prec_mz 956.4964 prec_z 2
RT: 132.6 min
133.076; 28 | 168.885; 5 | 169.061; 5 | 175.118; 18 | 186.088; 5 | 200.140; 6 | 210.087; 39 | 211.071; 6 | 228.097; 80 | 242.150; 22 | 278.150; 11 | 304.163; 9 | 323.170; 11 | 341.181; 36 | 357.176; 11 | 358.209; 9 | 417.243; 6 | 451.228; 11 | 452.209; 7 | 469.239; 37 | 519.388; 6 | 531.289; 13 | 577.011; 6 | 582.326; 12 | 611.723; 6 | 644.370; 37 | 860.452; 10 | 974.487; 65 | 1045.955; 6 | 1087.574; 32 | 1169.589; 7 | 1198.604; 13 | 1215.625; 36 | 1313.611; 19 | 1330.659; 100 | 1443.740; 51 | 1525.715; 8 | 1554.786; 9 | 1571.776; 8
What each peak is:
175.12 y1
210.09 b2-H2O
211.07 b2-NH3
228.10 b2
242.15 LQ internal
304.16 y2
323.17 b3-H2O
341.18 b3
357.18 QID internal
417.24 y3
451.23 b4-H2O
452.21 b4-NH3
469.24 b4
531.29 y4
582.33 b5
644.37 y5
860.45 y7
974.49 y8
1087.57 y9
1198.60 y10-NH3
1215.63 y10
1313.61 y11-NH3
1330.66 y11
1443.74 y12
1554.79 y13-NH3
1571.78 y13
Interpretation: (+42.01)-ANLQIDQINTDLNLER, probability 0.80

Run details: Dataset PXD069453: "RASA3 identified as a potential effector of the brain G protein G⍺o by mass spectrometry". Organism of origin: Mus musculus. Sample details: material: whole brain lysate immunoprecipitate; treatment: anti-Gαo IP, GDP; dose: 100 µM nucleotide; extract: gel plug in-gel tryptic digest. Digestion: trypsin. The fragmentation method was HCD, and the measurements were made on Q Exactive Plus.